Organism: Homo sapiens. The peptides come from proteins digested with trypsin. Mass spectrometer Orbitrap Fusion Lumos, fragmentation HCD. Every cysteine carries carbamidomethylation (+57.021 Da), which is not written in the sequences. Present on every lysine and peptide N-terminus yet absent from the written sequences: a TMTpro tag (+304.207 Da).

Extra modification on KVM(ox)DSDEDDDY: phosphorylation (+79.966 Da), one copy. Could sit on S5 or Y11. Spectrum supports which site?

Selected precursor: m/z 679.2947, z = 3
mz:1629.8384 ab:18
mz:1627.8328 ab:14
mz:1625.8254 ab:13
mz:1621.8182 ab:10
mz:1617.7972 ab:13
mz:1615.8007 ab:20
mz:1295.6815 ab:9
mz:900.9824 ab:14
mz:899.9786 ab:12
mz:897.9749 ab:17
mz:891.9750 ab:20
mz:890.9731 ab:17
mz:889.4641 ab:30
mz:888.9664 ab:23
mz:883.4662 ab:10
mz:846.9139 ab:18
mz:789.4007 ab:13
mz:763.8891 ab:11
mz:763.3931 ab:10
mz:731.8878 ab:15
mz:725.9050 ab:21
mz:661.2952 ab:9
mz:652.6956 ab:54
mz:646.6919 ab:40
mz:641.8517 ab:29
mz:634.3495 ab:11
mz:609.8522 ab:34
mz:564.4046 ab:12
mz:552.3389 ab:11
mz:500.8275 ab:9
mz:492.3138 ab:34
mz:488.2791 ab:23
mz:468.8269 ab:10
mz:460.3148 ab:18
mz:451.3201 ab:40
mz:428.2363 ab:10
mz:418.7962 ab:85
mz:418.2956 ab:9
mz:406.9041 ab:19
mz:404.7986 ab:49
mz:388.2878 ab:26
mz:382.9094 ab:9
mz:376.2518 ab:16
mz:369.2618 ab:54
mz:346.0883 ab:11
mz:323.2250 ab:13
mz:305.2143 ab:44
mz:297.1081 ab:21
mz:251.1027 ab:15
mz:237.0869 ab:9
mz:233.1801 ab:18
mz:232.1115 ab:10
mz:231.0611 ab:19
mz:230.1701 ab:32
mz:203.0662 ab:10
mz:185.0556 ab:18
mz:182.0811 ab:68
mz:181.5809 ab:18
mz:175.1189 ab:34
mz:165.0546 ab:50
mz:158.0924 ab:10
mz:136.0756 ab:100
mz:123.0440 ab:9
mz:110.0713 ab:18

The modification sits at S5, so the peptide is KVM(ox)DS(ph)DEDDDY. Placement on S5 fits y1 at 182.0811 and y2 at 297.1081; placement on Y11 does not.

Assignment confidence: almost certain, 99%
Annotation:
* 136.0756 = imm(Y)
* 182.0811 = y1
* 297.1081 = y2
* 305.2143 = cleaved tag
* 346.0883 = int DDD
* 369.2618 = b1^2
* 418.7962 = b2^2
* 492.3138 = b3^2
* 641.8517 = b6-H3PO4^2
* 763.8891 = b8-H3PO4^2